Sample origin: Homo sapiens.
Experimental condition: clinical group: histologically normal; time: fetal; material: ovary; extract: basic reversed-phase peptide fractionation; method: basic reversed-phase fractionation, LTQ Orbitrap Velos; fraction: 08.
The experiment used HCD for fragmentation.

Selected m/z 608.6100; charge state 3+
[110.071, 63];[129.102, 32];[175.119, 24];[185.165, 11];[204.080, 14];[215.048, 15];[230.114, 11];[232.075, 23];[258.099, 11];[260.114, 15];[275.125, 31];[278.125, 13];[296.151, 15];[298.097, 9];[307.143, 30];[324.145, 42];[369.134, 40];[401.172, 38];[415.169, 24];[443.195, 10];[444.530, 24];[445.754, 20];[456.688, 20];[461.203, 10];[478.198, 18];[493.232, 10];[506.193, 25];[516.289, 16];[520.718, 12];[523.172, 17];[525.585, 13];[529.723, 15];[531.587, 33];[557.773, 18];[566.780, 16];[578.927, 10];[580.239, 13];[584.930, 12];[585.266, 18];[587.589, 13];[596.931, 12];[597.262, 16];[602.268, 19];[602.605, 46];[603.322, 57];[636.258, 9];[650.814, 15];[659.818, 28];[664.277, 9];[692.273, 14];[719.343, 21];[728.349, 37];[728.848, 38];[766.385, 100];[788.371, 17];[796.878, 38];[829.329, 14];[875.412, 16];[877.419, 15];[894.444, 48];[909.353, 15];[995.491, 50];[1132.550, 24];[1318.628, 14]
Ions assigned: 175.12 -> y1 +R; 516.29 -> y4 +NNI; 603.32 -> y5 +S; 766.39 -> y6 +Y; 894.44 -> y7 +Q; 995.49 -> y8 +T; 1132.55 -> y9 +H; 566.78 -> y9++; 1318.63 -> y10 +W; 659.82 -> y10++; 728.35 -> y11++ +H; 796.88 -> y12++ +H; 531.59 -> y12+++; 584.93 -> y13+++ +C(cam); 232.08 -> b2 +AC(cam); 369.13 -> b3 +H; 506.19 -> b4 +H; 692.27 -> b5 +W; 829.33 -> b6 +H; 415.17 -> b6++; 529.72 -> b8++ +TQ; 877.42 -> y7-NH3; 557.77 -> y9-H2O++; 650.81 -> y10-H2O++; 719.34 -> y11-H2O++; 788.37 -> y12-NH3++; 456.69 -> b7-H2O++; 520.72 -> b8-H2O++; 204.08 -> a2; 478.20 -> a4; 664.28 -> a5; 602.61 -> parent-H2O+++; 230.11 -> internal TQ; 275.13 -> internal HH; 296.15 -> internal HW-CO; 298.10 -> internal C(cam)H; 324.15 -> internal HW; 461.20 -> internal HHW; 110.07 -> Imm-H; 585.27 -> y13+++ 13C; 728.85 -> y11++ 13C
First choice: AC(cam)HHWHTQYSNNIR, confident
Modifications: carbamidomethylation on C2 | Formula: C78H110N28O22S | Calculated monoisotopic mass: 1822.8070 Da | Precursor mass error: +0.6 ppm | Share of listed intensity explained: 74%